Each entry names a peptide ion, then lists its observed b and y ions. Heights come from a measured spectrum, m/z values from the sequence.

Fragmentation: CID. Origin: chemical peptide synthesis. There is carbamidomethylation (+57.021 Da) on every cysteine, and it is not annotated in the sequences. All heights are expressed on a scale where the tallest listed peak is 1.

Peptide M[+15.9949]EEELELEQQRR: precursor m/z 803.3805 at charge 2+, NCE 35
277.085 | 0.03 "b2"
406.128 | 0.05 "b3"
415.236 | 0.20 "y6 2+"
479.757 | 0.03 "y7 2+"
535.170 | 0.08 "b4"
536.299 | 0.52 "y8 2+"
587.337 | 0.35 "y4"
600.820 | 0.55 "y9 2+"
648.255 | 0.05 "b5"
665.341 | 1.00 "y10 2+"
716.380 | 0.05 "y5"
729.863 | 0.15 "y11 2+"
777.297 | 0.12 "b6"
829.464 | 0.25 "y6"
890.381 | 0.05 "b7"
958.506 | 0.02 "y7"
1019.424 | 0.07 "b8"
1071.591 | 0.03 "y8"
1431.642 | 0.12 "b11"

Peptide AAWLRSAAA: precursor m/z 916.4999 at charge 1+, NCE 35
329.161 | 0.24 "b3"
442.245 | 0.11 "b4"
475.262 | 0.06 "y5"
588.346 | 0.09 "y6"
598.346 | 0.66 "b5"
685.378 | 0.23 "b6"
756.415 | 0.17 "b7"
774.426 | 0.11 "y7"
827.452 | 0.51 "b8"
845.463 | 1.00 "y8"

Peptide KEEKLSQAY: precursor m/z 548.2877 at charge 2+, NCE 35
182.081 | 0.29 "y1"
253.118 | 0.24 "y2"
258.145 | 0.05 "b2"
381.177 | 0.05 "y3"
387.187 | 0.24 "b3"
419.719 | 0.10 "y7 2+"
422.232 | 0.14 "b7 2+"
457.751 | 0.95 "b8 2+"
468.209 | 0.14 "y4"
484.240 | 0.05 "y8 2+"
515.282 | 0.24 "b4"
581.293 | 0.05 "y5"
628.366 | 0.43 "b5"
709.388 | 0.24 "y6"
715.398 | 0.24 "b6"
838.430 | 0.57 "y7"
843.457 | 0.29 "b7"
914.494 | 0.19 "b8"
967.473 | 1.00 "y8"

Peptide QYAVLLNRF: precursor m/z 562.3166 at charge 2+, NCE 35
166.086 | 0.02 "y1"
275.161 | 0.03 "y4 2+"
292.129 | 0.09 "b2"
322.187 | 0.05 "y2"
363.166 | 0.12 "b3"
381.237 | 0.02 "y6 2+"
416.756 | 0.36 "y7 2+"
436.230 | 0.42 "y3"
462.235 | 0.12 "b4"
479.777 | 0.35 "b8 2+"
498.287 | 0.03 "y8 2+"
549.314 | 0.51 "y4"
575.319 | 0.05 "b5"
662.398 | 1.00 "y5"
688.403 | 0.07 "b6"
761.467 | 0.17 "y6"
832.504 | 0.22 "y7"
958.547 | 0.02 "b8"

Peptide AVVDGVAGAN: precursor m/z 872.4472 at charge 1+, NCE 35
332.156 | 0.02 "y4"
385.208 | 0.01 "b4"
442.230 | 0.08 "b5"
488.246 | 0.05 "y6"
541.298 | 0.18 "b6"
603.273 | 0.11 "y7"
612.335 | 0.27 "b7"
669.357 | 0.16 "b8"
702.342 | 0.12 "y8"
740.394 | 1.00 "b9"
801.410 | 0.01 "y9"

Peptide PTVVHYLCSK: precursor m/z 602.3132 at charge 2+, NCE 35
199.108 | 0.06 "b2"
234.145 | 0.04 "y2"
298.176 | 0.18 "b3"
394.175 | 0.18 "y3"
397.245 | 0.15 "b4"
404.195 | 0.16 "y6 2+"
405.729 | 0.01 "b7 2+"
453.729 | 0.07 "y7 2+"
485.744 | 0.03 "b8 2+"
503.263 | 0.34 "y8 2+"
507.260 | 0.24 "y4"
529.260 | 0.06 "b9 2+"
534.303 | 0.20 "b5"
553.787 | 0.20 "y9 2+"
670.323 | 0.47 "y5"
697.367 | 0.17 "b6"
807.382 | 1.00 "y6"
810.451 | 0.15 "b7"
906.450 | 0.53 "y7"
970.482 | 0.11 "b8"
1005.519 | 0.25 "y8"
1057.514 | 0.10 "b9"
1106.566 | 0.06 "y9"

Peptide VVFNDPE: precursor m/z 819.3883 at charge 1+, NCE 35
245.113 | 0.08 "y2"
346.213 | 0.03 "b3"
360.140 | 0.06 "y3"
460.255 | 0.05 "b4"
474.183 | 0.04 "y4"
575.282 | 1.00 "b5"
621.251 | 0.21 "y5"
672.335 | 0.03 "b6"

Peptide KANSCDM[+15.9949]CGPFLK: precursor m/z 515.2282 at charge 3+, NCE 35
147.113 | 0.07 "y1"
157.595 | 0.01 "b3 2+"
200.139 | 0.06 "b2"
201.111 | 0.02 "b4 2+"
204.136 | 0.01 "y3 2+"
252.663 | 0.02 "y4 2+"
260.197 | 0.21 "y2"
281.126 | 0.04 "b5 2+"
314.182 | 0.12 "b3"
338.640 | 0.05 "b6 2+"
361.189 | 0.17 "y6 2+"
401.214 | 0.10 "b4"
407.265 | 0.04 "y3"
412.157 | 0.60 "b7 2+"
434.706 | 0.23 "y7 2+"
492.173 | 0.68 "b8 2+"
504.318 | 0.60 "y4"
520.683 | 0.01 "b9 2+"
561.340 | 1.00 "y5"
569.210 | 0.06 "b10 2+"
572.235 | 0.12 "y9 2+"
615.751 | 0.21 "y10 2+"
642.744 | 0.28 "b11 2+"
672.773 | 0.10 "y11 2+"
676.272 | 0.35 "b6"
699.286 | 0.65 "b12 2+"
708.291 | 0.07 "y12 2+"
721.370 | 0.85 "y6"
823.307 | 0.11 "b7"
868.406 | 0.05 "y7"
983.338 | 0.04 "b8"
1040.359 | 0.01 "b9"